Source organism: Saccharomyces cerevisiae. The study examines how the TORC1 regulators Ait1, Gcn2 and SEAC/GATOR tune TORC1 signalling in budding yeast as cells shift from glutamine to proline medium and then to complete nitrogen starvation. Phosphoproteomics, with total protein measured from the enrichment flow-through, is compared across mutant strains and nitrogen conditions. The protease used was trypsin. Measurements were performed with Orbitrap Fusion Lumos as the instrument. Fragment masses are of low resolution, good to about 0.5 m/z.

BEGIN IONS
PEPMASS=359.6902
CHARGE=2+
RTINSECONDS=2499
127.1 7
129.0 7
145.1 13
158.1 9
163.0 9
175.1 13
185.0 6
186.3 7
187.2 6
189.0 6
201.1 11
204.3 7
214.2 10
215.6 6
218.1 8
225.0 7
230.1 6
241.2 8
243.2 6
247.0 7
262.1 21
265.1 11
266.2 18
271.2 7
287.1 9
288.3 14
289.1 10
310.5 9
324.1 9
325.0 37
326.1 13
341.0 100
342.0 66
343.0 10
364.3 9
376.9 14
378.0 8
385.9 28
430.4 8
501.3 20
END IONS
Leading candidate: GC[Carbamidomethyl]AAALR (prob. 0.90)
PTMs: carbamidomethylation on C2 | Formula: C28H51N11O9S | Matched intensity: 12% | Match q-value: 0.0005 | Species: Saccharomyces cerevisiae | Order not shown by the fragments: G1-C2
Labelled peaks: y1 = 175.1; y2 = 288.3; y4 = 430.4; y5 = 501.3; b2 = 218.1; y1-NH3 = 158.1